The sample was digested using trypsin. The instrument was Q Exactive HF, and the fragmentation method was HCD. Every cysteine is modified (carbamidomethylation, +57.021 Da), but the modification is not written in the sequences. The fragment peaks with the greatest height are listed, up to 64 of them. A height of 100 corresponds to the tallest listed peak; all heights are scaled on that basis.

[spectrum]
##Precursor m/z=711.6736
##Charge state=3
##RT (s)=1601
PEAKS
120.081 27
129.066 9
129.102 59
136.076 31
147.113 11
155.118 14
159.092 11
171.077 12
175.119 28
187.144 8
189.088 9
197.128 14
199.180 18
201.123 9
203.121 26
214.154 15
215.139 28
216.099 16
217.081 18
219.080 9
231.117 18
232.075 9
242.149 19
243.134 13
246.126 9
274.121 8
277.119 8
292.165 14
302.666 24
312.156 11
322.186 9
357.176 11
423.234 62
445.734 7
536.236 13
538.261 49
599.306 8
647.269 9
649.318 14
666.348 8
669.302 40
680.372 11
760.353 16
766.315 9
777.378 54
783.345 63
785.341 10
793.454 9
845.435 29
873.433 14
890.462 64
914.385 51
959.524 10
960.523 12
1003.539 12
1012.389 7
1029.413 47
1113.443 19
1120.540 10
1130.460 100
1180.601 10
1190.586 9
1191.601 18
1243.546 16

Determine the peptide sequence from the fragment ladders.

At charge 3+, a precursor m/z of 711.6736 gives a neutral mass of 2131.999 Da.

y ladder from the C-terminus, baseline water + proton = 19.018:
y1 175.119: +156.101 = R
y2 322.186: +147.067 = F
y3 423.234: +101.048 = T
y4 538.261: +115.027 = D
y5 669.302: +131.041 = M
y6 783.345: +114.043 = N
y7 914.385: +131.040 = M
y8 1029.413: +115.028 = D
y9 1130.460: +101.047 = T
y10 1243.546: +113.086 = L/I
Difference between MH+ and the last y ion: 889.46 = residues left unassigned

b series, N-terminal end first, starting from the mass of a proton (1.007):
b2 292.165: +291.158 = a gap that fits K + Y (order open)
b4 536.236: +244.071 = a gap that fits D + E, or M(+15.99) + P (order open)
b5 649.318: +113.082 = L/I
b6 777.378: +128.060 = Q
b7 890.462: +113.084 = L/I
b8 1003.539: +113.077 = L/I

Partial sequence: (291.158 Da)(244.071 Da)LQLLTDMNMDTFR. Each L may be isoleucine.

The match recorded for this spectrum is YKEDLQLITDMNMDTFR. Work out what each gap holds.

Gap 291.158 -> YK (291.158)
Gap 244.071 -> ED (244.070)
Calculated mass 2131.992 Da; observed 2131.999 Da.

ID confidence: 99%
Matched peaks:
175.12: y1 +R
322.19: y2 +F
423.23: y3 +T
538.26: y4 +D
669.30: y5 +M
783.35: y6 +N
914.39: y7 +M
1029.41: y8 +D
1130.46: y9 +T
1243.55: y10 +I
292.17: b2 +YK
536.24: b4 +ED
649.32: b5 +L
777.38: b6 +Q
890.46: b7 +L
445.73: b7^2
1003.54: b8 +I
766.32: y6-NH3
1012.39: y8-NH3
1113.44: y9-NH3
760.35: b6-NH3
873.43: b7-NH3
187.14: int(IT-CO)
189.09: int(TD-CO)
197.13: int(IT-H2O)
214.15: int(LQ-CO)
215.14: int(IT)
217.08: int(TD)
242.15: int(LQ)
357.18: int(DLQ)
120.08: F immonium
136.08: Y immonium